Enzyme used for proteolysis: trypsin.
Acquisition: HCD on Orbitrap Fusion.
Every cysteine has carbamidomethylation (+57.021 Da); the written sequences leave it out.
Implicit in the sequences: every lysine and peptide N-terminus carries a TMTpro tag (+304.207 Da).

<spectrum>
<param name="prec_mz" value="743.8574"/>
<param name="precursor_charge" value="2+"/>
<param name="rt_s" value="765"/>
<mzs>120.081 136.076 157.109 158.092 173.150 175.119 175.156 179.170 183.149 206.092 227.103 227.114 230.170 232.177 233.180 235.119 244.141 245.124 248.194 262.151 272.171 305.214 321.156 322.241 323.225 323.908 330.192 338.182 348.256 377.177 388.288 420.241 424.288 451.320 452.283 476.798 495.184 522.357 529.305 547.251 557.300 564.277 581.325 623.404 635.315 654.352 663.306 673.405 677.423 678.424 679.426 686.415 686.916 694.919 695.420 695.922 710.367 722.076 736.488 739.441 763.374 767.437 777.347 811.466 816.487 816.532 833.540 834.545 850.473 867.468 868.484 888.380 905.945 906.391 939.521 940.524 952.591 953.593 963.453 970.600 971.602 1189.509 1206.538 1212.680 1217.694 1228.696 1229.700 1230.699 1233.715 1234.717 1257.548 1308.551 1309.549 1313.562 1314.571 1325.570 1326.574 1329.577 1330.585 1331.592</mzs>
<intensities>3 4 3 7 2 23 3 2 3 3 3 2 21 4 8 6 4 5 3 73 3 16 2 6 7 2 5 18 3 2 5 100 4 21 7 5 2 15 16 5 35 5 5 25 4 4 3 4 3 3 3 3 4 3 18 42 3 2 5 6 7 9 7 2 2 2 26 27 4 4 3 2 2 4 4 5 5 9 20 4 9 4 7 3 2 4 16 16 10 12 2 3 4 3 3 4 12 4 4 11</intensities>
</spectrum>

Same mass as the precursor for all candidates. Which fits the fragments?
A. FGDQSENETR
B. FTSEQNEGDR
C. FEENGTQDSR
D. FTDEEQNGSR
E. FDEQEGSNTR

C, namely FEENGTQDSR. How many b and y ions does each candidate match? 2 for A, 2 for B, 9 for C, 3 for D and 3 for E.

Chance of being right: 0.99
Identified fragments: {"120.081": "imm F", "157.109": "y1-H2O", "158.092": "y1-NH3", "175.119": "y1", "244.141": "y2-H2O", "245.124": "y2-NH3", "262.151": "y2", "305.214": "intact tag", "377.177": "y3", "424.288": "a1", "452.283": "b1", "581.325": "b2", "663.306": "y6", "710.367": "b3", "777.347": "y7", "888.380": "y8-H2O", "906.391": "y8"}